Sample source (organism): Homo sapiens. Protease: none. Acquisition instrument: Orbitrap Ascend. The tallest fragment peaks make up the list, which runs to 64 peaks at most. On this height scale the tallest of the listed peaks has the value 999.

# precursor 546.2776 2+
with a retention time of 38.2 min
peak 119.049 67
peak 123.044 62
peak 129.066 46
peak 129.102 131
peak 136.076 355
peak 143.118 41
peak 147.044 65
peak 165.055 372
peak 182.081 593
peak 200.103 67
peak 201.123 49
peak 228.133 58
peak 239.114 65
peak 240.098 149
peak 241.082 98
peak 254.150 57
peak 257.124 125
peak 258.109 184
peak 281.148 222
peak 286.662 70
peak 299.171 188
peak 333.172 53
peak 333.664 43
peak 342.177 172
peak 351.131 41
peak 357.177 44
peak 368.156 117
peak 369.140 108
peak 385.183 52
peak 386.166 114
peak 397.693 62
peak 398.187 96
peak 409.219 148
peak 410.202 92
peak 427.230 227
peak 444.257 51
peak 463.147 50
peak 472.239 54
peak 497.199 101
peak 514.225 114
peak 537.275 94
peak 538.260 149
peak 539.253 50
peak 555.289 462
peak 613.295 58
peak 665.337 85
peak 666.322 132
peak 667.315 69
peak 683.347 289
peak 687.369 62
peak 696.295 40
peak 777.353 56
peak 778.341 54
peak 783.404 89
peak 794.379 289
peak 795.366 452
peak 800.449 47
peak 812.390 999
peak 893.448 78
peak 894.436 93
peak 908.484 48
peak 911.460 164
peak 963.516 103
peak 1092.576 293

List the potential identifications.
QAVQQQEVY-[-0.9840]
Estimated probability: 99%

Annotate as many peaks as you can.
200.103: b2+, 299.171: b3+, 427.230: b4+, 555.289: b5+, 683.347: b6+, 812.390: b7+, 911.460: b8+, 409.219: b4-H2O+, 410.202: b4-NH3+, 538.260: b5-NH3+, 666.322: b6-NH3+, 794.379: b7-H2O+, 795.366: b7-NH3+, 893.448: b8-H2O+, 894.436: b8-NH3+, 228.133: int(VQ), 240.098: int(QE-H2O), 257.124: int(QQ), 258.109: int(QE), 357.177: int(QEV), 368.156: int(QQE-H2O), 385.183: int(QQQ), 386.166: int(QQE), 514.225: int(QQQE), 136.076: immonium Y
Probable co-eluting peptide: KYISKPENL (2+, m/z 546.31): 472.239: y4+, 687.369: y6+, 800.449: y7+, 963.516: y8+